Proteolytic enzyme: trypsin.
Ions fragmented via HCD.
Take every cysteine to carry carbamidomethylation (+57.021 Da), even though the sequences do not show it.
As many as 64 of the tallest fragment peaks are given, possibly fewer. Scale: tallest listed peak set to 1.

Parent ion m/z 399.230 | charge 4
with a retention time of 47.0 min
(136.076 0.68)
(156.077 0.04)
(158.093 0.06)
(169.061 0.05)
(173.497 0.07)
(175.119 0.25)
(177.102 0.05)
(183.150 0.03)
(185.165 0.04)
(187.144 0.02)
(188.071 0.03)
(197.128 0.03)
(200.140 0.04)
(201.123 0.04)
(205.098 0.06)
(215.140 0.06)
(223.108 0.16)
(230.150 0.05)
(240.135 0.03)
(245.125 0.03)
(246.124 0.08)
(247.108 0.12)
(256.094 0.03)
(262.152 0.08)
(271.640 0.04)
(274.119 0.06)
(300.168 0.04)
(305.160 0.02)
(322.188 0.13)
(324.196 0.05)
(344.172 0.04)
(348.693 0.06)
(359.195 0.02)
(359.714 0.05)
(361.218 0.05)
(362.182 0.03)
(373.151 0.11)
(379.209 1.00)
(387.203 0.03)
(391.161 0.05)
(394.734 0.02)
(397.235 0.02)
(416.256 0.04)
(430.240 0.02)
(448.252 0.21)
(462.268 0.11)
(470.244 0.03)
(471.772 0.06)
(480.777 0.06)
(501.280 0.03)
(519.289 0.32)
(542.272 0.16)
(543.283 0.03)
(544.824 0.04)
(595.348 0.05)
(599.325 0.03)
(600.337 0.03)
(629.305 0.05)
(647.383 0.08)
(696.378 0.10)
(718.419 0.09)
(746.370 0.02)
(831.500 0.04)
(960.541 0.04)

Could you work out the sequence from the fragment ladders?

Precursor m/z 399.230, charge 4+, neutral mass 1592.891 Da.

y series, C-terminal end first, starting from the mass of water plus a proton (19.018):
y1 175.119: +156.101 = R
y2 262.152: +87.033 = S
y3 361.218: +99.066 = V
y4 448.252: +87.034 = S
y5 519.289: +71.037 = A
y6 647.383: +128.094 = K
y7 718.419: +71.036 = A
y8 831.500: +113.081 = L/I
y9 960.541: +129.041 = E
Delta (MH+ - last y): 633.36 = residues not identified by this step

Reading, N- to C-terminus: <gap 633.36>ELAKASVSR (unresolved stretches are given as masses). L stands for leucine or isoleucine, which have the same mass.

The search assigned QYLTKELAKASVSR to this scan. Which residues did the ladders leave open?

- QYLTK: calculated 633.349, observed 633.36
The peptide's calculated mass is 1592.889 Da.

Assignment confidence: 0.99
What each peak is: 136.076 -> Y immonium, 158.093 -> y1-NH3, 175.119 -> y1, 187.144 -> internal LT-CO, 197.128 -> internal LT-H2O, 200.140 -> internal AK, 215.140 -> internal LT, 230.150 -> internal TK, 245.125 -> y2-NH3, 262.152 -> y2, 274.119 -> b2-H2O, 324.196 -> y6++, 359.195 -> internal TKE, 359.714 -> y7++, 361.218 -> y3, 387.203 -> b3-H2O, 397.235 -> y11+++, 416.256 -> y8++, 430.240 -> y4-H2O, 448.252 -> y4, 471.772 -> y9-H2O++, 480.777 -> y9++, 501.280 -> y5-H2O, 519.289 -> y5, 544.824 -> y10++, 595.348 -> y11++, 647.383 -> y6, 718.419 -> y7, 746.370 -> b6-NH3, 831.500 -> y8, 960.541 -> y9